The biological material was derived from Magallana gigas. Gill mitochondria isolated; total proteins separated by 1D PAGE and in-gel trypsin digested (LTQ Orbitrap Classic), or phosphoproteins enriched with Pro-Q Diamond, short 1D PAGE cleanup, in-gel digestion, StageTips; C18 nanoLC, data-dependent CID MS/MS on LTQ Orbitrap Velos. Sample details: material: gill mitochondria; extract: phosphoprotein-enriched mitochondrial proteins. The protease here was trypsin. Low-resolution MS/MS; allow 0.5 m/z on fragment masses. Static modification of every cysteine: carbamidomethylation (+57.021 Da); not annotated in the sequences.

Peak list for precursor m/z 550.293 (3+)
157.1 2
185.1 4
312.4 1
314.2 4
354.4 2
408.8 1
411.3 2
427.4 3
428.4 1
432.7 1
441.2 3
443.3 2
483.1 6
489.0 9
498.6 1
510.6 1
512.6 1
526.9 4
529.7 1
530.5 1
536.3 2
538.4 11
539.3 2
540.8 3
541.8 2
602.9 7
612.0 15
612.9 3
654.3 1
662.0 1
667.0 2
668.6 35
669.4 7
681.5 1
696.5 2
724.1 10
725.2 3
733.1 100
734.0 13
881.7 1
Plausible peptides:
1. AIELEPDNATALVHR: 99%
Modifications: none
Calculated mass: 1647.8580 Da
Explained intensity: 76%
Backbone bonds with an ion: 5 of 14
Observed mass: 1647.857 Da
Residues the ladder does not order: E5-D7, N8-R15
Interpreted peaks: {"y13^2": 733.1, "y12^2": 668.6, "y11^2": 612.0, "b5-H2O or y10-H2O^2": 538.4, "y13-H2O^2": 724.1, "y13^3": 489.0, "y11-H2O^2": 602.9, "b3": 314.2, "y14^3": 526.9, "b2": 185.1, "b4": 427.4, "y8^2": 441.2, "b4 iso1": 428.4}